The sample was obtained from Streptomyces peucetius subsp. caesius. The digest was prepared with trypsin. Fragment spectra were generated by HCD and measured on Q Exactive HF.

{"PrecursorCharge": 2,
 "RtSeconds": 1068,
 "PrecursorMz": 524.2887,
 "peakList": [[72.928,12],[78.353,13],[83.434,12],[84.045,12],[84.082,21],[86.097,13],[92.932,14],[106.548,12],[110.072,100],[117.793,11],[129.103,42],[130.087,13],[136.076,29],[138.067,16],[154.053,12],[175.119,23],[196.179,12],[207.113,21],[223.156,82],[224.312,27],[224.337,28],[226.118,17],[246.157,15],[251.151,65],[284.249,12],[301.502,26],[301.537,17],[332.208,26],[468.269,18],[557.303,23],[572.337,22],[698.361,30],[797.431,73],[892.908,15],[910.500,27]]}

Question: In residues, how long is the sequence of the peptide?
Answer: 9 residues.

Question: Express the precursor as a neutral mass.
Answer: 1046.563 Da, from (m/z − 1.00728) × 2.

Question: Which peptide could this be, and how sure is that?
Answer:
- HLVTEHGVR	99%

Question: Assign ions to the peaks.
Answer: y1 = 175.119, y4 = 468.269, y6 = 698.361, y7 = 797.431, b2 = 251.151, b3-H2O = 332.208, a2 = 223.156, imm. E-H2O = 84.045, imm. L/I = 86.097, imm. H = 110.072

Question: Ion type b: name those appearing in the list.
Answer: b2.

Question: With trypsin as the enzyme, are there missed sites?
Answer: The peptide contains none.